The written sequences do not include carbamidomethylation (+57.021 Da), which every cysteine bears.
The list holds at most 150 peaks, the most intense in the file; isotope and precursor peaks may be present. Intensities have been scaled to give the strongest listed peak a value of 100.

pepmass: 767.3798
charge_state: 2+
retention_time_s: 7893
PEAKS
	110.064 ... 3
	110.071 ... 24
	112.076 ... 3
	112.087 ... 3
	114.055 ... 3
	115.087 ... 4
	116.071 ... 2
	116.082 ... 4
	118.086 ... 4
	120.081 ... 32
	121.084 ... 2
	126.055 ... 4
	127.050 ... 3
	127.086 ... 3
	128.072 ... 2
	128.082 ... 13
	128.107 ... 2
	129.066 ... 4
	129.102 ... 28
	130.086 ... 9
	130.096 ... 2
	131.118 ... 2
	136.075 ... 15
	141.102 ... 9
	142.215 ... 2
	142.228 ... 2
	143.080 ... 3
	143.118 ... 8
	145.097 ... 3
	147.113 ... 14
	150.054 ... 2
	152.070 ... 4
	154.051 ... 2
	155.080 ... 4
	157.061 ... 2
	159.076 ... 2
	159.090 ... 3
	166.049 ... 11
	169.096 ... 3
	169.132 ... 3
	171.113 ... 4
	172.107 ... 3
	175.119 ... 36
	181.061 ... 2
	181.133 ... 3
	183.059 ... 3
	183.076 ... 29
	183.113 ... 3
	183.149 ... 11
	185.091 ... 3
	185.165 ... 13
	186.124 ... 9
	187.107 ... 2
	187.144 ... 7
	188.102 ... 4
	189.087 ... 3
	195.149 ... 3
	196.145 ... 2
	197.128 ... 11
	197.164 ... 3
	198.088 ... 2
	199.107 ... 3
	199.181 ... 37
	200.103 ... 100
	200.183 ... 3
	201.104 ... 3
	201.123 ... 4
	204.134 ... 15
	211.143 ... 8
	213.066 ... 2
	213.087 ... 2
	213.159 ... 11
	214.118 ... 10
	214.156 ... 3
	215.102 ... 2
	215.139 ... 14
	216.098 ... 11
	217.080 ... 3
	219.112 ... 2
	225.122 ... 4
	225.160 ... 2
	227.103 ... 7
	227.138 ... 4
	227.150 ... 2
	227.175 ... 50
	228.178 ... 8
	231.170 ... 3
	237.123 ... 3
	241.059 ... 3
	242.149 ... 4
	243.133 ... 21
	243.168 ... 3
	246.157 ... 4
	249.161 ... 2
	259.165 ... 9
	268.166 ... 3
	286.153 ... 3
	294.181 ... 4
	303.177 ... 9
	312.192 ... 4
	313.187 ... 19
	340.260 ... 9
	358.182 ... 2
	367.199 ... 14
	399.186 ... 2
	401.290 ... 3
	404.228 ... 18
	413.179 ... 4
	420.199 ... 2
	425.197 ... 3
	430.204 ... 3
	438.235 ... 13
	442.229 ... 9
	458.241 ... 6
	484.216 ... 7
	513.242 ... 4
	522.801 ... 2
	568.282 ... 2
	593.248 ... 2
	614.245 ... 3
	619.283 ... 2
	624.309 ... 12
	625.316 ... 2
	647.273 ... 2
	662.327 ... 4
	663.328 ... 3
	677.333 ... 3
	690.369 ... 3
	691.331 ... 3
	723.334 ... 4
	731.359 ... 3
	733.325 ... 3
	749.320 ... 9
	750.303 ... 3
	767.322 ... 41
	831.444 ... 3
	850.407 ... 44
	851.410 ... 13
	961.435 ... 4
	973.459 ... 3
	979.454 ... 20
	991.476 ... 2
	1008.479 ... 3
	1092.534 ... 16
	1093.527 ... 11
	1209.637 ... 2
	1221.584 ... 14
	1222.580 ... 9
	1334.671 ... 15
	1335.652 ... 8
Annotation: 147.11: y1 | 204.13: y2 | 367.20: y3 | 438.24: y4 | 624.31: y5 | 850.41: y7 | 979.45: y8 | 1092.53: y9 | 1221.58: y10 | 1334.67: y11 | 200.10: b2 | 313.19: b3 | 442.23: b4 | 129.10: y1-H2O | 130.09: y1-NH3 | 186.12: y2-H2O | 187.11: y2-NH3 | 961.44: y8-H2O | 183.08: b2-NH3 | 425.20: b4-NH3 | 172.11: a2 | 413.18: internal-PEW | 484.22: internal-PEWA | 136.08: immonium Y | 159.09: immonium W | 201.10: b2 isotope | 625.32: y5 isotope | 851.41: y7 isotope | 1222.58: y10 isotope
Peptide: AQLEIEPEWAYGK
Confidence: 99%
Mods: none | Theoretical neutral mass: 1532.7511 Da | Mass error: -3.9 ppm | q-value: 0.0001 | Residues whose order the peaks leave open: A1-Q2, P7-E8

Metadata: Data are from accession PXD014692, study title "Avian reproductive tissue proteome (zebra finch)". Organism: Taeniopygia guttata. Gonads dounced in RIPA buffer, 150 µg protein run on NuPAGE gel, 4 molecular-weight fractions per sample, in-gel trypsin digestion, StageTip desalting; EASY-nLC 1200 C18 215-min gradient, Q Exactive HF Top20 DDA, MaxQuant LFQ. Sample conditions: run type: fraction series; extract: RIPA buffer protein extract, SDS-PAGE in-gel tryptic digest. The protease used was trypsin. Fragmentation used: HCD.